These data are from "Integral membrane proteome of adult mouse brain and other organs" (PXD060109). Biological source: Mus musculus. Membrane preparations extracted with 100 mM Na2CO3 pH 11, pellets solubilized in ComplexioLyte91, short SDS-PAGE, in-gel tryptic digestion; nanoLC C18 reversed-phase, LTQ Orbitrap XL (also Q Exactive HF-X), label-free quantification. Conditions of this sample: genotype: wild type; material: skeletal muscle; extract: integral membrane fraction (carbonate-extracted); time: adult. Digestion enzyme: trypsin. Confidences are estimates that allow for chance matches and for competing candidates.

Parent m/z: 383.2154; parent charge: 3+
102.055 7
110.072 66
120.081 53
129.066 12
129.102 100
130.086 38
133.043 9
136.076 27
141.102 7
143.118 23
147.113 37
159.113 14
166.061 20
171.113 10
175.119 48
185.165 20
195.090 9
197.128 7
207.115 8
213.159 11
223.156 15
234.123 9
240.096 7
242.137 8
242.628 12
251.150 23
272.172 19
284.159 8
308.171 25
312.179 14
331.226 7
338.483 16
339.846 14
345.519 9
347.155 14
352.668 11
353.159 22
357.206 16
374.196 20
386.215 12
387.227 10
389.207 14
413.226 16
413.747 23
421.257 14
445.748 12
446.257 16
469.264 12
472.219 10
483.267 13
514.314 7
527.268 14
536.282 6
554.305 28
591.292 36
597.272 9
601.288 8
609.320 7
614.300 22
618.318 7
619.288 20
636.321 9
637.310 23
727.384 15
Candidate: IHGILSNTHR (firm)
Modifications: none
Formula: C49H82N18O14
Precursor mass error: -1.2 ppm
Share of listed intensity explained: 28%
Bonds covered: 9 of 9
From protein: Plexin domain-containing protein 2 (Plxdc2, Q9DC11)
Organism: Mus musculus
Measured neutral mass: 1146.624 Da
Fragment annotation:
110.072 → imm(H)
175.119 → y1
207.115 → y3++
223.156 → a2
251.150 → b2
308.171 → b3
312.179 → y2
345.519 → y9+++
353.159 → NTH internal
413.226 → y3
421.257 → b4
527.268 → y4
597.272 → y5-NH3
614.300 → y5
727.384 → y6